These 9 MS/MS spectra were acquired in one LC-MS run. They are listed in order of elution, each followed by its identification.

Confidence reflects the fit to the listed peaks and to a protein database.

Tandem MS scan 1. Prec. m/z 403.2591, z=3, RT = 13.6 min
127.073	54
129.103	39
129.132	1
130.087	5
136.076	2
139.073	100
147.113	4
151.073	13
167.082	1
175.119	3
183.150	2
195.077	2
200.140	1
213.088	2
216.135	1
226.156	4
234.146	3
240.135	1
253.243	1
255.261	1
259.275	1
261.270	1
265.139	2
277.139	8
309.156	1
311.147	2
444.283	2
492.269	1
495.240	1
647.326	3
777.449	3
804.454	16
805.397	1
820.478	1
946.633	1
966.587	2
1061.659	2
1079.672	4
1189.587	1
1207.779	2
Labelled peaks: 147.113: y1, 234.146: y2, 444.283: y4, 966.587: y8, 1079.672: y9, 1061.659: b9, 129.103: y1-H2O, 130.087: y1-NH3, 216.135: y2-H2O, 820.478: y7-H2O
Ranking:
1. KIKRHTPLSK	0.90
Monoisotopic mass: 1206.7561 Da
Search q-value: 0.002
Residues whose order the peaks leave open: K3-T6, P7-L8

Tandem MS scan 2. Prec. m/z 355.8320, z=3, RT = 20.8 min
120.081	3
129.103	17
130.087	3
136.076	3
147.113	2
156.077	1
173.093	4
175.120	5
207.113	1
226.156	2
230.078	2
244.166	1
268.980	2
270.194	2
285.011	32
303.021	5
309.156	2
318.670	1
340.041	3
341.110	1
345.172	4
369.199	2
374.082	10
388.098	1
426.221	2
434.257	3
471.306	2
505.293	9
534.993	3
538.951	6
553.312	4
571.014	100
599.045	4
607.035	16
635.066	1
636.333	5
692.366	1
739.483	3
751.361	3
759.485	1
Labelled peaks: 175.120: y1, 434.257: y3, 505.293: y4, 636.333: y5, 318.670: y5 2+, 751.361: y6, 173.093: a2
Ranking:
1. AENDMAMKR	0.90
Monoisotopic mass: 1064.4743 Da
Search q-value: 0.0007
Residues whose order the peaks leave open: A1-N3, M7-K8

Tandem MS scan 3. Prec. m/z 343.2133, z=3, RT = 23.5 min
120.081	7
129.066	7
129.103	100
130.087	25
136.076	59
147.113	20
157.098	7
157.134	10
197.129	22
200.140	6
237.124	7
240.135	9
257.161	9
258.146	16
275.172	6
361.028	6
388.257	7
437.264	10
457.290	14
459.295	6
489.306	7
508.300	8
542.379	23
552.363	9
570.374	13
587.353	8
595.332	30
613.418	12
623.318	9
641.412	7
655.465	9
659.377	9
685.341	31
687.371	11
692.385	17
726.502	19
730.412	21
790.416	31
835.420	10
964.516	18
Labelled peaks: 147.113: y1, 275.172: y2, 388.257: y3, 587.353: y5, 129.103: y1-H2O, 130.087: y1-NH3, 257.161: y2-H2O, 258.146: y2-NH3
Ranking:
1. QLAKAQLQK	0.90
Monoisotopic mass: 1026.6186 Da
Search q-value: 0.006
Residues whose order the peaks leave open: Q1-K4, A5-Q6

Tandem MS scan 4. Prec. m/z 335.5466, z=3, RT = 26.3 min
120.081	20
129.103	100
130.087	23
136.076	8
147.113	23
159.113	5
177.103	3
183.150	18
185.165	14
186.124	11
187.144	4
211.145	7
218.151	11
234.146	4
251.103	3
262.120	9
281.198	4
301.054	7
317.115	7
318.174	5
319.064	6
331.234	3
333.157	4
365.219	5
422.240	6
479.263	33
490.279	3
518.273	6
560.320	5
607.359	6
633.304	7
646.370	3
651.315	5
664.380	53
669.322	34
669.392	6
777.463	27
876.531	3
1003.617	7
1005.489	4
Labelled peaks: 147.113: y1, 218.151: y2, 365.219: y3, 422.240: y4, 479.263: y5, 607.359: y6, 664.380: y7, 777.463: y8, 876.531: y9, 129.103: y1-H2O, 130.087: y1-NH3, 211.145: b2-NH3, 186.124: int. GK, 262.120: int. GGF, 333.157: int. GGFA, 120.081: F immonium
Ranking:
1. KVLGKGGFAK	0.99
Monoisotopic mass: 1003.6179 Da
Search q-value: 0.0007
Residues whose order the peaks leave open: none

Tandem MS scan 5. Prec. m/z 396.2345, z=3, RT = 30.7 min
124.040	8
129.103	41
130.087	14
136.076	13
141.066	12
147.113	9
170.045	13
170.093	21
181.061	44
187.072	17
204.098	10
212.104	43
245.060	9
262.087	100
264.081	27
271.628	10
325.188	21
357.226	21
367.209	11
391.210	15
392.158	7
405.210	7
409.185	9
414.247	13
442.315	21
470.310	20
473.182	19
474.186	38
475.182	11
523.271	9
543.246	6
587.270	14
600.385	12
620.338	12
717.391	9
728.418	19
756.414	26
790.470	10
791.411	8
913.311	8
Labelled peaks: 147.113: y1, 405.210: y4, 620.338: y6, 717.391: y7, 357.226: b3, 470.310: b4, 129.103: y1-H2O, 130.087: y1-NH3, 442.315: a4
Ranking:
1. RLSLPSKNGSK	0.90
Monoisotopic mass: 1185.6830 Da
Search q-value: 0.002
Residues whose order the peaks leave open: R1-S3, S6-K7, N8-S10

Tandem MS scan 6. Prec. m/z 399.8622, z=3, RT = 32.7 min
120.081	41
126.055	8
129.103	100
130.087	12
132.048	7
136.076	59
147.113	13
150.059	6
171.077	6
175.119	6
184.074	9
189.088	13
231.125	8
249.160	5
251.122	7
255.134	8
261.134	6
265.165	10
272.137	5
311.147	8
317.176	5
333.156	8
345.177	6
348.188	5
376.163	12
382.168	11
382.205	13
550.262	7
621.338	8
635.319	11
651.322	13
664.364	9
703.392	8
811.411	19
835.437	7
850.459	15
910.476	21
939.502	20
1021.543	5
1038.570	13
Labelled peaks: 376.163: y3, 703.392: y6, 850.459: y7, 189.088: a2, 120.081: F immonium, 136.076: Y immonium
Ranking:
1. SEMFAKKHGY	0.90
Monoisotopic mass: 1196.5648 Da
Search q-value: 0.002
Residues whose order the peaks leave open: S1-M3, A5-K7, H8-Y10

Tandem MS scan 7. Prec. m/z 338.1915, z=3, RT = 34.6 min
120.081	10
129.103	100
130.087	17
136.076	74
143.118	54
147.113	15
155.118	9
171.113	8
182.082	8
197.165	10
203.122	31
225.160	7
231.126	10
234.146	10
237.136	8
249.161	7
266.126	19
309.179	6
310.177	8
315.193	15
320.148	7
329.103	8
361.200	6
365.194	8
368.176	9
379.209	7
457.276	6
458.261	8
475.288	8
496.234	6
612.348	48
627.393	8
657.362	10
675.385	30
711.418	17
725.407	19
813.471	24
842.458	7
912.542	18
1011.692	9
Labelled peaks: 147.113: y1, 234.146: y2, 475.288: y4, 612.348: y5, 711.418: y6, 842.458: y7, 171.113: b2, 129.103: y1-H2O, 130.087: y1-NH3, 457.276: y4-H2O, 458.261: y4-NH3, 143.118: a2, 365.194: int. VHQ, 368.176: int. MVH, 379.209: int. HQL, 496.234: int. MVHQ
Ranking:
1. AVMVHQLSK	0.99
Monoisotopic mass: 1011.5535 Da
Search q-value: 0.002
Residues whose order the peaks leave open: A1-V2, Q6-L7

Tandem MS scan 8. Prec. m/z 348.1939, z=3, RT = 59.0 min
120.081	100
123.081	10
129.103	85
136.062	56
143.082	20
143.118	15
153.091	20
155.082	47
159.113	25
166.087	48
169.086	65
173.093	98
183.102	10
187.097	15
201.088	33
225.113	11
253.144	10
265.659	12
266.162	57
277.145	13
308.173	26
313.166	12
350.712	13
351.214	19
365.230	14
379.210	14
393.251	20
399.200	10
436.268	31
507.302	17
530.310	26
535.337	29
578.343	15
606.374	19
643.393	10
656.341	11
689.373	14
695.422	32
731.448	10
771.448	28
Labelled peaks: 166.087: y1, 393.251: y3, 530.310: y4, 265.659: y4 2+, 643.393: y5, 350.712: y6 2+, 771.448: y7, 201.088: b2, 173.093: a2, 308.173: int. GLH, 365.230: int. HKV, 379.210: int. AGLH, 436.268: int. GLHK, 120.081: F immonium
Ranking:
1. AEAAGLHKVF	0.99
Monoisotopic mass: 1041.5607 Da
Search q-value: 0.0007
Residues whose order the peaks leave open: A1-E2, K8-V9

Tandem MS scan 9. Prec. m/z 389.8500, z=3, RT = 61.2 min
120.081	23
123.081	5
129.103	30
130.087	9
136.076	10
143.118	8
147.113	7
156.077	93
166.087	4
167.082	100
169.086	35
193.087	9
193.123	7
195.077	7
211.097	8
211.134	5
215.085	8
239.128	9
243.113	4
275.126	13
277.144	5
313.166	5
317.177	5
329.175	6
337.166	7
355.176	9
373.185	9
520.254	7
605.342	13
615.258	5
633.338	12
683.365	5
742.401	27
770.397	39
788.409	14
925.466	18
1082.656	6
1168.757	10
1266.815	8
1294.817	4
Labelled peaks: 156.077: y1, 277.144: y4 2+, 925.466: y7, 615.258: b5, 275.126: y2-H2O, 215.085: a2, 373.185: int. SER, 520.254: int. SERF, 120.081: F immonium
Ranking:
1. [Gln->pyro-Glu]-QMSERFLHH	0.90
Monoisotopic mass: 1166.5291 Da
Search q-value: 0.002
Residues whose order the peaks leave open: Q1-M2, S3-R5, F6-H8

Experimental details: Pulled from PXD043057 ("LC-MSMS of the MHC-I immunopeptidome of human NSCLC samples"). The sample was prepared from Homo sapiens. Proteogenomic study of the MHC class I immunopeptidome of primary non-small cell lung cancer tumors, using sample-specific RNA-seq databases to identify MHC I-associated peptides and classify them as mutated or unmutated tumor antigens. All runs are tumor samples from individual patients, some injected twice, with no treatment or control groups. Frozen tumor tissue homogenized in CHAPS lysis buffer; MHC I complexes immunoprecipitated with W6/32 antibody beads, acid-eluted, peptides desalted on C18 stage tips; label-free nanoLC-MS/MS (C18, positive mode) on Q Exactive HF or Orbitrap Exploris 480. Experimental condition: material: lung tumor tissue; clinical group: non-small cell lung carcinoma; extract: MHC class I immunoprecipitation (W6/32), eluted peptides. Data were acquired on peptides that had not been treated with a protease.